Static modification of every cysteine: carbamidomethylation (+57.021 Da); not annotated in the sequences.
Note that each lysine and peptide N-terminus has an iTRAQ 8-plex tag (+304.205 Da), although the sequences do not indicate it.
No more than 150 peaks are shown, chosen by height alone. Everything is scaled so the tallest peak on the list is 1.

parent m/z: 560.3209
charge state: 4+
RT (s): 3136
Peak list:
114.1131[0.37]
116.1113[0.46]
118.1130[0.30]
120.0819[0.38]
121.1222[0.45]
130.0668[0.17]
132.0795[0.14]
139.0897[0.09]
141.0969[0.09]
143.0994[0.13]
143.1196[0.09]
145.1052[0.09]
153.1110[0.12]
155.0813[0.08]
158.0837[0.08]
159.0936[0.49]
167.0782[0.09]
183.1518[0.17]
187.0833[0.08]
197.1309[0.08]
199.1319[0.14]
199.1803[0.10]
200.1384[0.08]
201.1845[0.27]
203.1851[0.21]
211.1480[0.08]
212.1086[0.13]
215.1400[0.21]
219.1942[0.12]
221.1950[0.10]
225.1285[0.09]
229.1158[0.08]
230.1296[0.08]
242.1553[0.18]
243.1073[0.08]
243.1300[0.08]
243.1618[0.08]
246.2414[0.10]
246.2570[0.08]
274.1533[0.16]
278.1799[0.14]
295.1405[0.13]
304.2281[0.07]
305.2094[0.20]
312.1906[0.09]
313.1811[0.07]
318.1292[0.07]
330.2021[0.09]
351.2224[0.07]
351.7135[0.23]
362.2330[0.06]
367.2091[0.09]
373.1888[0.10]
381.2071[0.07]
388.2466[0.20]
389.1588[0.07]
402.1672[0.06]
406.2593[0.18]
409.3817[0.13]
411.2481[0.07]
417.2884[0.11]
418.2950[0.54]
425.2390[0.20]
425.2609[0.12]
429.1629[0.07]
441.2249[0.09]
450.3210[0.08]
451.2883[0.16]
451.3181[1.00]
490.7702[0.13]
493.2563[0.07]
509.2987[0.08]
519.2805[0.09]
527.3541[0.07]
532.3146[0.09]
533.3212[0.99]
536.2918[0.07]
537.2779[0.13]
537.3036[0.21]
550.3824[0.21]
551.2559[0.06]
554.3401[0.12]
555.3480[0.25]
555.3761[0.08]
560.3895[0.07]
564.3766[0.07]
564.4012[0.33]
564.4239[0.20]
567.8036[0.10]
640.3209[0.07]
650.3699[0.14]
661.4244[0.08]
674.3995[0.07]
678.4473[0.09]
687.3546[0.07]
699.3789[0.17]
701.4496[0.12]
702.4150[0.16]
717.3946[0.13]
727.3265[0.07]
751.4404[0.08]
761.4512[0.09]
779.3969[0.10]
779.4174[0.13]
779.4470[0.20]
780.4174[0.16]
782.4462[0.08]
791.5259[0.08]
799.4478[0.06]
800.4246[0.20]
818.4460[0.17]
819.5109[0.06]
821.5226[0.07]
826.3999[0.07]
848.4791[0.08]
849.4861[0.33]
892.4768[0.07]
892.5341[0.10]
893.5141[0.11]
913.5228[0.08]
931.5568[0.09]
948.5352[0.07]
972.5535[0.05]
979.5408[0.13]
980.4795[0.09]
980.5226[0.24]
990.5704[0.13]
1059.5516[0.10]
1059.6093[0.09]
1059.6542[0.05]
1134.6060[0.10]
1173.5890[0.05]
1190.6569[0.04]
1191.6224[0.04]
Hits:
  IDPSTLQMWANILK 98%
Mods: only the fixed ones; Elemental formula: C88[13C]14H168N24[15N]2O27S; Taxon: Felis catus; Residues the ladder does not order: P3-S4, W9-A10, N11-I12
Matched peaks: 114.11 [reporter ion]; 116.11 [reporter ion]; 118.11 [reporter ion]; 121.12 [reporter ion]; 159.09 [W immonium]; 305.21 [intact tag]; 373.19 [internal-LQM]; 418.30 [b1]; 451.32 [y1]; 533.32 [b2]; 564.40 [y2]; 702.42 [y9-NH3^2]; 717.39 [b4]; 761.45 [y10^2]; 791.53 [y4]; 818.45 [b5]; 913.52 [b6-H2O]; 931.56 [b6]; 1059.61 [b7]; 1173.59 [b8-NH3]; 1190.66 [b8]

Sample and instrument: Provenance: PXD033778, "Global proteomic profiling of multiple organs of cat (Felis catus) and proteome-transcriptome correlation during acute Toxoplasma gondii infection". The sample was prepared from Felis catus. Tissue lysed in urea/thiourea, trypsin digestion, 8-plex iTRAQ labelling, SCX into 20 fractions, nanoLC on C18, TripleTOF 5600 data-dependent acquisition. The sample: time: 7 days post-infection. The proteins underwent trypsin digestion. The measurements were made on TripleTOF 5600.